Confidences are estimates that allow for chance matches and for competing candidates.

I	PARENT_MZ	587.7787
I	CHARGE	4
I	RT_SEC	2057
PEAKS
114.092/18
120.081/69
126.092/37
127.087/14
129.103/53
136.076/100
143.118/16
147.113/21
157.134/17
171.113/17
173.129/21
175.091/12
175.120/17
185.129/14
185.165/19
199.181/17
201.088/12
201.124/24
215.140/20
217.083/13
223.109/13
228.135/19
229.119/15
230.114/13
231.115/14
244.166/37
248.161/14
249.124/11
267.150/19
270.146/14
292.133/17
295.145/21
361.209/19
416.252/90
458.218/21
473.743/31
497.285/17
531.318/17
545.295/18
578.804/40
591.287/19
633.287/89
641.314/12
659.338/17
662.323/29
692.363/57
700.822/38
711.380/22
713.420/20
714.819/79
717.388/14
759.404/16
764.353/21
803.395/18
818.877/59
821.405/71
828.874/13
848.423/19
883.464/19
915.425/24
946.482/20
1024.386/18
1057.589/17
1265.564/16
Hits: {"IKYDRTEDEDYVEFEPATK": "90%"}
PTMs: none
Calculated mass: 2347.0856 Da
Precursor mass error: +0.0 ppm
Intensity explained: 45%
Backbone bonds with an ion: 8 of 18
Order not fixed by the main ion series: I1-D10, P16-A17
Fragment annotation:
- y(1), 147.11
- y(2), 248.16
- y(4), 416.25
- y(5), 545.30
- y(6), 692.36
- y(7), 821.41
- b(10), 1265.56
- b(10)(2+), 633.29
- b(11)(2+), 714.82
- b(12)(2+), 764.35
- b(13)(2+), 828.87
- y(1)-18, 129.10
- y(7)-18, 803.40
- int VE-28, 201.12
- int VE, 229.12
- int PAT, 270.15
- Imm-F, 120.08
- Imm-Y, 136.08

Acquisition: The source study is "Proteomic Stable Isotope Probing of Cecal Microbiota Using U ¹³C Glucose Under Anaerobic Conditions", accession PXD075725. Proteins extracted from anaerobic cultures, FASP trypsin digestion (30 kDa filters), desalted; 1 µg peptides on XSelect CSH C18 nanoLC, 90 min gradient, Orbitrap Fusion DDA, HCD MS2 at 30,000 resolution, 5 m/z isolation window. Proteins were subjected to digestion with trypsin. These are HCD spectra acquired on Orbitrap Fusion Lumos.